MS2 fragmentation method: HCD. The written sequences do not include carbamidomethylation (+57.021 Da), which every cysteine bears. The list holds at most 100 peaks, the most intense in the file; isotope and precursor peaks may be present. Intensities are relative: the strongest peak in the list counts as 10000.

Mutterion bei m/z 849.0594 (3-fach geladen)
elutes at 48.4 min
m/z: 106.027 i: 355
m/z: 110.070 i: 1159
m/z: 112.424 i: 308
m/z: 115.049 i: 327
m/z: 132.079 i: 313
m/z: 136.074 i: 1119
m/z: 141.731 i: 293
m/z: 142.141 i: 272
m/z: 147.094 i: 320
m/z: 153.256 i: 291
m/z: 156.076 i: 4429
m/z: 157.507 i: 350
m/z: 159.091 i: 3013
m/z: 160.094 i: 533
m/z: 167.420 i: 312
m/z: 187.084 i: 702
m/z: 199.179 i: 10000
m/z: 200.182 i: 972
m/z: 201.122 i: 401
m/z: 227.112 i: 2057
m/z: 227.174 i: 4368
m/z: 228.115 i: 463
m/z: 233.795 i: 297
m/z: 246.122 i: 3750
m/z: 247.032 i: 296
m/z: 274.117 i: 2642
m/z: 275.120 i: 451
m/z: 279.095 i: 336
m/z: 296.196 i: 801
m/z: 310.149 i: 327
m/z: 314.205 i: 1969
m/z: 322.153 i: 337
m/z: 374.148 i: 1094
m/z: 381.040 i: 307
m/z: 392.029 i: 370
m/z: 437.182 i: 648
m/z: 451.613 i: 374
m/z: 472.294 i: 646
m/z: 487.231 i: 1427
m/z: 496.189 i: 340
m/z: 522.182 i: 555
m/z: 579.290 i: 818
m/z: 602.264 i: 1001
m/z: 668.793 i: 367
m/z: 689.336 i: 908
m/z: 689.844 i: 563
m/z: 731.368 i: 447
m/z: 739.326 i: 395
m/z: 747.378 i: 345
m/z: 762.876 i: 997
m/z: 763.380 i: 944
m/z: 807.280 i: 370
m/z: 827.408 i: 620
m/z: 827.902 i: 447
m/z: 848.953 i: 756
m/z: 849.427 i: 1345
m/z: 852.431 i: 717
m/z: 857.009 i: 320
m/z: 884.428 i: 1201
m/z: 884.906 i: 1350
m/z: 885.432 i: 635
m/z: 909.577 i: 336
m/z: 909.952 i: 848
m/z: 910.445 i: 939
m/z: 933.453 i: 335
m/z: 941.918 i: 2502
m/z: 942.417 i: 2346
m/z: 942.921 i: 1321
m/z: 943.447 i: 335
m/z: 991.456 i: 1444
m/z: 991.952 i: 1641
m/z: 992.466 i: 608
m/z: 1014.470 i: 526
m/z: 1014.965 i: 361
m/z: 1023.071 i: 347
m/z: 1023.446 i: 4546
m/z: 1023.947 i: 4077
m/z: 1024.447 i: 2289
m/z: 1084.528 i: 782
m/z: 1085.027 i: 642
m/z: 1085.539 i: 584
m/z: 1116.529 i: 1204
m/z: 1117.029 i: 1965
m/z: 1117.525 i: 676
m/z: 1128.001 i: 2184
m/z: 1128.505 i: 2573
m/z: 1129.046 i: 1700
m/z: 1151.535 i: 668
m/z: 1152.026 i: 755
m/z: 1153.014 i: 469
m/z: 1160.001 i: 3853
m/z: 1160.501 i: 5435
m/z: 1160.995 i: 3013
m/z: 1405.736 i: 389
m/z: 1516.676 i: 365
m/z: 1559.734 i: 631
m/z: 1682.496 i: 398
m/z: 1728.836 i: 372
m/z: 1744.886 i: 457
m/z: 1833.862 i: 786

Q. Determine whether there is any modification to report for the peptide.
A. Yes, as follows: oxidation on M19.

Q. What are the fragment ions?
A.
- 156.076: y1
- 227.112: y2
- 374.148: y3
- 487.231: y4
- 602.264: y5
- 579.290: y10^2
- 689.336: y12^2
- 762.876: y13^2
- 941.918: y16^2
- 1023.446: y17^2
- 1160.001: y19^2
- 227.174: b2
- 314.205: b3
- 310.149: y3-64
- 991.456: y17-64^2
- 1128.001: y19-64^2
- 296.196: b3-18
- 1151.535: b19-17^2
- 199.179: a2
- 201.122: internal IS
- 246.122: internal SW-28
- 274.117: internal SW
- 279.095: internal YD
- 437.182: internal SWY
- 522.182: internal YDNE
- 110.070: immonium H
- 136.074: immonium Y
- 159.091: immonium W
- 160.094: immonium W 13C
- 200.182: a2 13C
- 228.115: y2 13C
- 275.120: internal SW 13C
- 763.380: y13^2 13C
- 942.417: y16^2 13C
- 942.921: y16^2 13C2
- 991.952: y17-64^2 13C
- 1023.947: y17^2 13C
- 1024.447: y17^2 13C2
- 1128.505: y19-64^2 13C
- 1160.501: y19^2 13C
- 1160.995: y19^2 13C2

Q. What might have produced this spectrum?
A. LISWYDNEFGYSNRVVDLM(ox)AH
Certainty: 0.99
Runners-up: none close